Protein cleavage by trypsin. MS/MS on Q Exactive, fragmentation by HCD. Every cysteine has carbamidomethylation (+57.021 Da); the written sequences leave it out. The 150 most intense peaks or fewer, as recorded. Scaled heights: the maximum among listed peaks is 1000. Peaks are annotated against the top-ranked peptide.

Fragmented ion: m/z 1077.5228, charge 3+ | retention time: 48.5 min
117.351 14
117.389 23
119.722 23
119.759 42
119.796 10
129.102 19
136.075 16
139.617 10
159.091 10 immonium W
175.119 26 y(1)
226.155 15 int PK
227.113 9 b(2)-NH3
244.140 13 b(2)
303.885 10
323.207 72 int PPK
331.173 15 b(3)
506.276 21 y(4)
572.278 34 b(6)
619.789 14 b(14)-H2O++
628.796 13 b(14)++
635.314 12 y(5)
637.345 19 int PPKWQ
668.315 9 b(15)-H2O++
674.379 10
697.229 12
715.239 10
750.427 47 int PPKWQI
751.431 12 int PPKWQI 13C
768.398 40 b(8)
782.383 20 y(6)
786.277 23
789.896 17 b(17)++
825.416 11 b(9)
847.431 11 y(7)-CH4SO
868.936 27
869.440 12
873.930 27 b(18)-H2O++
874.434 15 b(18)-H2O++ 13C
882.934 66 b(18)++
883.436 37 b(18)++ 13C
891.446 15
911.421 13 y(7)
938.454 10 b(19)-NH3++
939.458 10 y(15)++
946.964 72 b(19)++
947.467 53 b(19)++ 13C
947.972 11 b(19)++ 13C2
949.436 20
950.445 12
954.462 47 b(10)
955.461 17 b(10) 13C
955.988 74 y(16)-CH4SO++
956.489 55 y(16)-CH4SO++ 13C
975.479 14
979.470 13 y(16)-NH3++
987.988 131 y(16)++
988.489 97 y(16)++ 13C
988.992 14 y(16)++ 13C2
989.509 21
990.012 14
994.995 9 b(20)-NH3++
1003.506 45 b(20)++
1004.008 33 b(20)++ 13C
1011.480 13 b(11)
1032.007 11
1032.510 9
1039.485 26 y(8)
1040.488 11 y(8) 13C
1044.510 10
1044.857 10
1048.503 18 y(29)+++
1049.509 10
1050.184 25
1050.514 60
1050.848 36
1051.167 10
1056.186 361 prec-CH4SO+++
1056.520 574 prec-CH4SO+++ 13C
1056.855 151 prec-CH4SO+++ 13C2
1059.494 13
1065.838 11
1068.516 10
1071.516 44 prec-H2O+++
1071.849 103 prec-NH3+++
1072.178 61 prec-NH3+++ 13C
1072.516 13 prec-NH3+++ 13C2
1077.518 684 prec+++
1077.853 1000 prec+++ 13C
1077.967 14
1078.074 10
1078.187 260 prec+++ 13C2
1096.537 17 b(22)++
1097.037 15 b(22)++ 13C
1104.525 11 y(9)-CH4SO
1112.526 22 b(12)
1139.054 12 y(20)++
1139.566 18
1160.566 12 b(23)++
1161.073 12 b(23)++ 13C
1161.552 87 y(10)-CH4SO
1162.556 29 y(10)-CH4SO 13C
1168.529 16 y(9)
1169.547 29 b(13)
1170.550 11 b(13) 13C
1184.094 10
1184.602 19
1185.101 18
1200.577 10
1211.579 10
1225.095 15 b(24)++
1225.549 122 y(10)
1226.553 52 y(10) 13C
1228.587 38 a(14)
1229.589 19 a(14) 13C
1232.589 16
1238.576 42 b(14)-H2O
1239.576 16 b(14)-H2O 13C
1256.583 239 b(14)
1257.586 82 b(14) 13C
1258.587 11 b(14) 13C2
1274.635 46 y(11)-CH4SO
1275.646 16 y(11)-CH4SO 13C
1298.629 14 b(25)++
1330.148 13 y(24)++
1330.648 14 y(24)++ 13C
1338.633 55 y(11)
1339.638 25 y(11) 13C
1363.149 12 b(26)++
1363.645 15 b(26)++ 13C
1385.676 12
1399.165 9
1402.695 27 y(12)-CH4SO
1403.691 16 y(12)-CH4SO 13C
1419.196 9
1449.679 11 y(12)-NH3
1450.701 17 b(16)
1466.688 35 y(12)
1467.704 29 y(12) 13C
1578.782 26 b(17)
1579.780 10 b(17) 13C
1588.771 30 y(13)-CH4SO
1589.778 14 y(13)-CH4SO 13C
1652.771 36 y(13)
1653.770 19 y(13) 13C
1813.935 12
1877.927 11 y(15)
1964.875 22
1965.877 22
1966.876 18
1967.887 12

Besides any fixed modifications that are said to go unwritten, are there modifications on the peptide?
Yep: oxidation on M29.

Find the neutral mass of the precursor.
3229.547 Da, from (m/z − 1.00728) × 3.

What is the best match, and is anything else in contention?
SRSPGSPVGEGTGSPPKWQIGEQEFEALM[Oxidation]R
Chance of being right: 0.99
Close rivals: none found